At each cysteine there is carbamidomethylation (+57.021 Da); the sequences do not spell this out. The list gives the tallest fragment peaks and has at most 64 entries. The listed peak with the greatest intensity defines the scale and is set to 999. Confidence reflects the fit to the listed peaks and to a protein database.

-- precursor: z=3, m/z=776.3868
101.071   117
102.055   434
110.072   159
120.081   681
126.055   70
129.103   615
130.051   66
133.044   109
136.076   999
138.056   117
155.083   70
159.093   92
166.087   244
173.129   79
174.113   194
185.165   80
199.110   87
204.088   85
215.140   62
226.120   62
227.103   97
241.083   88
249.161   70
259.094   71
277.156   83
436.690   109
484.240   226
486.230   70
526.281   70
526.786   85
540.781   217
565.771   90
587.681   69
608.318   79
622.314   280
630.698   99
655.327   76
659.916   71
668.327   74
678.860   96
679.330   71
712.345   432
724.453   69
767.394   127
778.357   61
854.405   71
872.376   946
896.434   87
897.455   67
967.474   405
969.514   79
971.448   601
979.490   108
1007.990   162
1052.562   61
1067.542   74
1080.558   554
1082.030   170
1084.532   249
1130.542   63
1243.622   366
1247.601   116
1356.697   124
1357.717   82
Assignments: 102.06 is imm E; 110.07 is imm H; 120.08 is imm F; 133.04 is imm C(cam); 136.08 is imm Y; 166.09 is y(1); 249.16 is int. LY-CO; 277.16 is int. LY; 436.69 is y(7)++; 484.24 is b(9)++; 486.23 is y(8)++; 526.28 is y(4); 540.78 is b(10)++; 622.31 is b(11)++; 655.33 is y(5); 668.33 is b(6); 678.86 is b(12)++; 712.35 is y(6); 767.39 is b(7); 872.38 is y(7); 896.43 is b(8); 967.47 is b(9); 971.45 is y(8); 979.49 is b(17)++; 1052.56 is a(10); 1080.56 is b(10); 1084.53 is y(9); 1243.62 is b(11); 1247.60 is y(10); 1356.70 is b(12)
Possible sequences:
* LCGSHLVEALYLVCGERGFF (confidence 0.99)
Mods: only the fixed ones | Mass error: +6.3 ppm | Intensity explained: 70% | Neutral mass: 2326.139 Da | Residues whose order the peaks leave open: L1-L6, G18-F19

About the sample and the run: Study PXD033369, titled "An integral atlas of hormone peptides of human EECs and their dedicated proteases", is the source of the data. Species: Homo sapiens. Experimental condition: genotype: wild type. Enzyme: none (no digestion step). The instrument used was Orbitrap Exploris 480.